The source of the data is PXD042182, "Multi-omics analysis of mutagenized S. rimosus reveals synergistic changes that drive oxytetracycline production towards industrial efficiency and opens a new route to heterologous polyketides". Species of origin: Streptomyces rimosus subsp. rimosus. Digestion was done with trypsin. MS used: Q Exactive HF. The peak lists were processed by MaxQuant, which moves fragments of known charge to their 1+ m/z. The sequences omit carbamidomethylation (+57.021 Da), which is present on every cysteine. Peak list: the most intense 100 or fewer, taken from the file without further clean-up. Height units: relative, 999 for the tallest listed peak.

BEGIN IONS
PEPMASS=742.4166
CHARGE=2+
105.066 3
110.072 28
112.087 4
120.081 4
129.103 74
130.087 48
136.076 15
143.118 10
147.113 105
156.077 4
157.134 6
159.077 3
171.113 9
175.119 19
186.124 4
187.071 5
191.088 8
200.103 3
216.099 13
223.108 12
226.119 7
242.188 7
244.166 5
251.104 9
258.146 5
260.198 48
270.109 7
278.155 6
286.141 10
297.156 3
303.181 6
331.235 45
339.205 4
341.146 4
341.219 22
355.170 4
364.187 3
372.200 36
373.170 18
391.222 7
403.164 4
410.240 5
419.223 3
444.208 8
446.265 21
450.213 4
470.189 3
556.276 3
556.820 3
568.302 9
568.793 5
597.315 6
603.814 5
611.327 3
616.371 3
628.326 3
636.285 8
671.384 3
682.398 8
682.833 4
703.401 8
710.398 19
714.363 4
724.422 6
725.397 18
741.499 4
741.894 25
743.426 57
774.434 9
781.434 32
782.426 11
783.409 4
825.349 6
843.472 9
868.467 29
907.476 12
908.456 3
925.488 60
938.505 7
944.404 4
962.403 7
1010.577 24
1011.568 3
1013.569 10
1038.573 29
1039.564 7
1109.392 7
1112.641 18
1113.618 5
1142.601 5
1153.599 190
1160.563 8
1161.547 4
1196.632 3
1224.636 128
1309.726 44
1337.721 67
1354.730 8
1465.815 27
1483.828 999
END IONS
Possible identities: {"SQRPQLASGIDALK": "almost certain"}
Theoretical neutral mass: 1482.8154 Da
Mass error: +2.2 ppm
Intensity explained: 82%
Cleavages seen: 11 of 13
From protein: NfeD-like C-terminal domain-containing protein (SRIMR7_32130, A0ABY3Z9T6)
Observed mass: 1482.819 Da
Order taken from the database: S1-Q2, P4-Q5
Fragment matches: y1 +K at 147.113; y2 +L at 260.198; y3 +A at 331.235; y4 +D at 446.265; y6 +GI at 616.371; y7 +S at 703.401; y8 +A at 774.434; y11 +PQL at 1112.641; y11 2+ at 556.820; b2 +SQ at 216.099; b3 +R at 372.200; b5 +PQ at 597.315; b6 +L at 710.398; b7 +A at 781.434; b7 2+ at 391.222; b8 +S at 868.467; b9 +G at 925.488; b10 +I at 1038.573; b11 +D at 1153.599; b12 +A at 1224.636; b13 +L at 1337.721; y1-H2O at 129.103; y1-NH3 at 130.087; y2-H2O at 242.188; b3-NH3 at 355.170; b9-H2O at 907.476; b9-NH3 at 908.456; b11-H2O 2+ at 568.302; b11-NH3 2+ at 568.793; b12-H2O 2+ at 603.814; a6 at 682.398; a10 at 1010.577; a13 at 1309.726; precursor at 1483.828; internal-GI-CO at 143.118; internal-AS at 159.077; internal-GI at 171.113; internal-DA at 187.071; internal-PQ at 226.119; internal-SGI at 258.146; internal-GID at 286.141; internal-PQL at 339.205; internal-SGID at 373.170; internal-PQLA at 410.240; imm R-NH3 at 112.087